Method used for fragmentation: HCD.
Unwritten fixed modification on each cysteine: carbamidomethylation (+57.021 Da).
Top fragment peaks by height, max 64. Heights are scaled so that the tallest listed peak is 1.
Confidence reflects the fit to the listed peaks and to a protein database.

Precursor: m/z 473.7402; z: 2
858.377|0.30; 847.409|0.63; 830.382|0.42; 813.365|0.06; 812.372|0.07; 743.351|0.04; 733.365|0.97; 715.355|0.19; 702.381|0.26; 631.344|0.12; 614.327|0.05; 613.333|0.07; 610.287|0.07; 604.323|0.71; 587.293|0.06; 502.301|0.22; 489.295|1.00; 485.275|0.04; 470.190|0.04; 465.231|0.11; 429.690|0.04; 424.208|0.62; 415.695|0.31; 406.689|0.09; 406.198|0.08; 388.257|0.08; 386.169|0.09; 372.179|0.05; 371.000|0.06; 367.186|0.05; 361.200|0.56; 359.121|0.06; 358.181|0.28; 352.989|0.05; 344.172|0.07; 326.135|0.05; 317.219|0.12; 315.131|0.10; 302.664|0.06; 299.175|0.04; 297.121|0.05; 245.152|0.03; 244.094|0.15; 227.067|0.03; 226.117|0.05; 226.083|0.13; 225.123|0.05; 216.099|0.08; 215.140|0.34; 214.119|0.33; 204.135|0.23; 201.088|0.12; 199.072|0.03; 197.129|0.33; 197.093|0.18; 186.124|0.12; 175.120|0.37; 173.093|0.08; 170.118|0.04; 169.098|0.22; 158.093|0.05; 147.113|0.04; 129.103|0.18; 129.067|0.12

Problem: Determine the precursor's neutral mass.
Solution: Evaluating 2 × (m/z − 1.00728) gives 945.466 Da.

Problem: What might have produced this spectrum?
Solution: VNEDKWR (prob. 0.99)

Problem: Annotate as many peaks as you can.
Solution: 158.09 is y1-NH3, 175.12 is y1, 186.12 is a2, 197.09 is b2-NH3, 214.12 is b2, 216.10 is int NE-CO, 226.08 is int NE-H2O, 244.09 is int NE, 302.66 is y4^2+, 326.14 is b3-NH3, 344.17 is y2-NH3, 358.18 is y5-H2O^2+, 359.12 is int NED, 361.20 is y2, 367.19 is y5^2+, 415.70 is y6-NH3^2+, 424.21 is y6^2+, 465.23 is precursor-NH3^2+, 489.30 is y3, 587.29 is y4-NH3, 604.32 is y4, 715.36 is y5-H2O, 733.37 is y5, 830.38 is y6-NH3, 847.41 is y6